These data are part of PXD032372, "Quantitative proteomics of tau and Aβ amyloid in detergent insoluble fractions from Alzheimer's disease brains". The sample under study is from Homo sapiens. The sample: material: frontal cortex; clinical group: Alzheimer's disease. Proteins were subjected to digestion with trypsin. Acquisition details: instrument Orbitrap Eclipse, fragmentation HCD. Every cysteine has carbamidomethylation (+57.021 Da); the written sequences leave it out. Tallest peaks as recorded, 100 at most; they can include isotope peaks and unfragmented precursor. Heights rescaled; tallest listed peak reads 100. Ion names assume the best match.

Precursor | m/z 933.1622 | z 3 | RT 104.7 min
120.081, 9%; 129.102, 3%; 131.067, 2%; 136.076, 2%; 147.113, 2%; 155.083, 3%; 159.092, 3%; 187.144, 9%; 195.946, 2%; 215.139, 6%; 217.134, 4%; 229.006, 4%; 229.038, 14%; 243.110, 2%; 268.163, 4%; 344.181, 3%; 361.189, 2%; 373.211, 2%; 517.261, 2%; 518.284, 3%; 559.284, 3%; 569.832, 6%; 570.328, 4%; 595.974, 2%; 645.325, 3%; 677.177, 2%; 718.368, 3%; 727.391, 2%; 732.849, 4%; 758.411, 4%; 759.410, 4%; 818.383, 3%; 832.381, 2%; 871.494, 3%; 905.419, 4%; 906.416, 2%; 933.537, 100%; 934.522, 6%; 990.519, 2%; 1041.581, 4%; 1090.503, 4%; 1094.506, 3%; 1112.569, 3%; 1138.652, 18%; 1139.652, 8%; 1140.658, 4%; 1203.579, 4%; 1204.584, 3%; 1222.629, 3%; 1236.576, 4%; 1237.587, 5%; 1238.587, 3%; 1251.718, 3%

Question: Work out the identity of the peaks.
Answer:
y1 +K: 147.113
y3 +PE: 373.211
y5 +GS: 517.261
y6 +Q: 645.325
y7 +I: 758.411
y8 +L: 871.494
y10 +GL: 1041.581
y11 +P: 1138.652
y11++: 569.832
y12 +L: 1251.718
b2 +TL: 215.139
b3 +E: 344.181
b9: 1112.569
y1-H2O: 129.102
a2: 187.144
internal-PG: 155.083
immonium F: 120.081
immonium W: 159.092
y11++ iso1: 570.328
y7 iso1: 759.410
y11 iso1: 1139.652
y11 iso2: 1140.658

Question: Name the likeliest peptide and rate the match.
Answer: TLEPVWKEEASFELPGLLIQGSPEK
Match probability: 0.99